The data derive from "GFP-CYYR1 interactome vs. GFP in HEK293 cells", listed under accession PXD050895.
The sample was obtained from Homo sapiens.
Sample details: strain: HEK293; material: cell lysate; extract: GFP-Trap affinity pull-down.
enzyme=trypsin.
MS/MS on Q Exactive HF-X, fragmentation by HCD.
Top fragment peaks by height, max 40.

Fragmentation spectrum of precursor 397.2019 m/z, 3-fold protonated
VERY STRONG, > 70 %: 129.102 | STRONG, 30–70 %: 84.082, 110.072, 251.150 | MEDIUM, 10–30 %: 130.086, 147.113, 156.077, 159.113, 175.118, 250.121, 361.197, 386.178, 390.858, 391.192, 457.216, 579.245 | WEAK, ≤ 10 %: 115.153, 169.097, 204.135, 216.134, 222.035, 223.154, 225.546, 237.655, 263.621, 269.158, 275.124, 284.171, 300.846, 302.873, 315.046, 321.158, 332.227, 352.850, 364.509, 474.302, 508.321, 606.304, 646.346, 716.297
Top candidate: RDNASGDAAKGK
Assignment confidence: confident
Mods: none
Calculated mass: 1188.5847 Da
Mass error: -0.7 ppm
Explained intensity: 49%
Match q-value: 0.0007
Protein match: Egl nine homolog 1 (EGLN1, Q9GZT9)
Protein positions: 100-111
Protein's organism: Homo sapiens
Order taken from the database: R1-N3, G6-D7
Explained peaks: {"129.102": "y(1)-H2O", "84.082": "imm K-NH3", "147.113": "y(1)", "386.178": "b(3)", "457.216": "b(4)", "130.086": "y(1)-NH3", "391.192": "precursor-H2O+++", "474.302": "y(5)", "237.655": "y(5)++", "646.346": "y(7)", "332.227": "y(3)", "263.621": "b(5)-H2O++", "204.135": "y(2)", "716.297": "b(7)"}